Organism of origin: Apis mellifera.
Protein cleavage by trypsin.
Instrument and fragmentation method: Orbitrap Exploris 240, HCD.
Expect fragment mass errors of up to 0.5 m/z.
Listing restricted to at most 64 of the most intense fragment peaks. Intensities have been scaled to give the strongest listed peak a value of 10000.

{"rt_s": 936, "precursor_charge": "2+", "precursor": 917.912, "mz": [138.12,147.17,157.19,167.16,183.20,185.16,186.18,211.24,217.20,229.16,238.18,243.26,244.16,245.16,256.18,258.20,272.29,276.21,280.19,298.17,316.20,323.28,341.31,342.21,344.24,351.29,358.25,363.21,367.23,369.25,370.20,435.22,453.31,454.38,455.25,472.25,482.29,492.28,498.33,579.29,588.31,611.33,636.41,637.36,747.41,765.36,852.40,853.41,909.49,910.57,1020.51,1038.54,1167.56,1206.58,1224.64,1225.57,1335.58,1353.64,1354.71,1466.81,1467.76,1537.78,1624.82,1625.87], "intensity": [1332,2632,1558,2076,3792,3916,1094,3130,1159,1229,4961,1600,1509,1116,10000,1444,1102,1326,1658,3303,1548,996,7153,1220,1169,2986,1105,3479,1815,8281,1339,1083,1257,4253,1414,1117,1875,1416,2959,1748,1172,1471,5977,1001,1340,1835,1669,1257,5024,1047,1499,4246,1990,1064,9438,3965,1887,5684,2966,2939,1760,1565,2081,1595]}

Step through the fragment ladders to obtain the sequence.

A neutral mass of 1833.809 Da follows from the precursor at m/z 917.912 with charge 2+.

y series, read from the C-terminus, starting from water plus a proton (19.018):
y1 147.17: +128.15 = K/Q
y2 276.21: +129.04 = E
y3 363.21: +87.00 = S
y4 492.28: +129.07 = E
y5 579.29: +87.01 = S
y6 636.41: +57.12 = G
y7 765.36: +128.95 = E
y8 852.40: +87.04 = S
y9 909.49: +57.09 = G
y10 1038.54: +129.05 = E
y11 1167.56: +129.02 = E
y12 1224.64: +57.08 = G
y13 1353.64: +129.00 = E
y14 1466.81: +113.17 = L/I
y15 1537.78: +70.97 = A
y16 1624.82: +87.04 = S
From the last y ion to the intact peptide (MH+): 210.00 = a gap, perhaps L/I + P

b series, read from the N-terminus, starting from a proton (1.007):
b2 211.24: +210.23 = a gap, perhaps L/I + P
b3 298.17: +86.93 = S
b4 369.25: +71.08 = A
b5 482.29: +113.04 = L/I
b6 611.33: +129.04 = E

The steps fix (210.23 Da)SALEGEEGSEGSESE(K/Q), where a mass stands for residues that they leave open. Read L as L or I.

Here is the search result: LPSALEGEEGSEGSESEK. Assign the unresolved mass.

210.23 Da is LP, whose residues add up to 210.137.
Calculated mass 1833.812 Da; observed 1833.809 Da.

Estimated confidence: 99%
What each peak is: 1224.64 is y12 | 369.25 is b4 | 341.31 is a4 | 636.41 is y6 | 1353.64 is y13 | 909.49 is y9 | 454.38 is a5 | 1038.54 is y10 | 1225.57 is y12 13C | 183.20 is a2 | 363.21 is y3 | 298.17 is b3 | 211.24 is b2 | 351.29 is b4-H2O | 1354.71 is y13 13C | 1466.81 is y14 | 147.17 is y1 | 1624.82 is y16 | 1167.56 is y11 | 1335.58 is y13-H2O | 482.29 is b5 | 765.36 is y7 | 1467.76 is y14 13C | 579.29 is y5 | 852.40 is y8 | 280.19 is b3-H2O | 1625.87 is y16 13C | 1537.78 is y15 | 1020.51 is y10-H2O | 611.33 is b6 | 258.20 is y2-H2O | 492.28 is y4 | 747.41 is y7-H2O | 370.20 is b4 13C | 276.21 is y2 | 1206.58 is y12-H2O | 910.57 is y9 13C | 637.36 is y6 13C